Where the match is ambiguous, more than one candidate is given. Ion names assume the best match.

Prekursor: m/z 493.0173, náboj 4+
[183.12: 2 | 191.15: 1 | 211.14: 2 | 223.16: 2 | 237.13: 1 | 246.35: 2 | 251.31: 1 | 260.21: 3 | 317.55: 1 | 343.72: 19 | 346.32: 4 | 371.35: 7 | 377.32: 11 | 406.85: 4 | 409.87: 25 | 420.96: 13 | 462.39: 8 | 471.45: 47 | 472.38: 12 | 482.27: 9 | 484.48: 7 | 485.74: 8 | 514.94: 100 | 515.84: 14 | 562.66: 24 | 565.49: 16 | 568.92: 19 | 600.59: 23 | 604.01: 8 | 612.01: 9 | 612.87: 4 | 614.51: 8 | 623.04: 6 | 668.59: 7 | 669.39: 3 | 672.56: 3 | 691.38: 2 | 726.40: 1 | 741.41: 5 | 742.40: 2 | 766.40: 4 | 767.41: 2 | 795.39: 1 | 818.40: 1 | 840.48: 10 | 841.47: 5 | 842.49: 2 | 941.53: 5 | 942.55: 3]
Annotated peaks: 260.21 = y4^2 | 409.87 = y7^2 | 514.94 = y9^2 | 343.72 = y9^3 | 565.49 = y10^2 | 377.32 = y10^3 | 672.56 = y12^2 | 600.59 = y16^3 | 741.41 = b6 | 840.48 = b7 | 420.96 = b7^2 | 941.53 = b8 | 471.45 = b8^2 | 668.59 = b12^2 | 462.39 = b8-18^2 | 742.40 = b6 isotope | 841.47 = b7 isotope | 942.55 = b8 isotope
Assignment: [+57.0215]-IGRIEDVTPIPSDSTRR
Confidence: uncertain, 60%
Other contenders: IGRIE[+57.0215]DVTPIPSDSTRR [outside chance, 5%]
These differ only in where the modification sits.

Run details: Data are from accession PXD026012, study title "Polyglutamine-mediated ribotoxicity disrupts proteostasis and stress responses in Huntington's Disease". The study's record names Homo sapiens and Mus musculus. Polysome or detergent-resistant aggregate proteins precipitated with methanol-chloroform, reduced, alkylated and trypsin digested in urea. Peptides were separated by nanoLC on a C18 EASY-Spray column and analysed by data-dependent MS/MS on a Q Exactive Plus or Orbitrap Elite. Recorded for this sample: method: CID, ion trap MS/MS peak list (MaxQuant). Digest: trypsin. MS2 resolution: low (0.5 m/z tolerance).